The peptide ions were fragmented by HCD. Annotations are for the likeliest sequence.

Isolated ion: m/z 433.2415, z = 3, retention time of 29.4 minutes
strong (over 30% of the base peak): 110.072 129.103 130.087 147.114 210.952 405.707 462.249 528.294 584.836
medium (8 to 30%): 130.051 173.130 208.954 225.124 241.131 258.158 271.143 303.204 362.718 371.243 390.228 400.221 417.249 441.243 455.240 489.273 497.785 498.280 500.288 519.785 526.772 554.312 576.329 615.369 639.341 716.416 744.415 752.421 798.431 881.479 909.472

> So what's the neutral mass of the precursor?
Take the m/z, subtract 1.00728, multiply what remains by 3, and you get 1296.703 Da.

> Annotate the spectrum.
147.11	y1
303.20	y3
417.25	y4
554.31	y5
798.43	y7
528.29	y9++
584.84	y10++
390.23	y10+++
130.05	b1
500.29	b4
744.42	b6
881.48	b7
441.24	b7++
526.77	b9++
129.10	y1-H2O
130.09	y1-NH3
400.22	y4-NH3
519.79	y9-NH3++
576.33	y10-NH3++
225.12	b2-H2O
716.42	a6
258.16	int. TR
271.14	int. NGV
371.24	int. LTR
110.07	immonium H

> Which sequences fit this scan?
[Acetyl]-SLTRPFHNGVK
Certainty: confident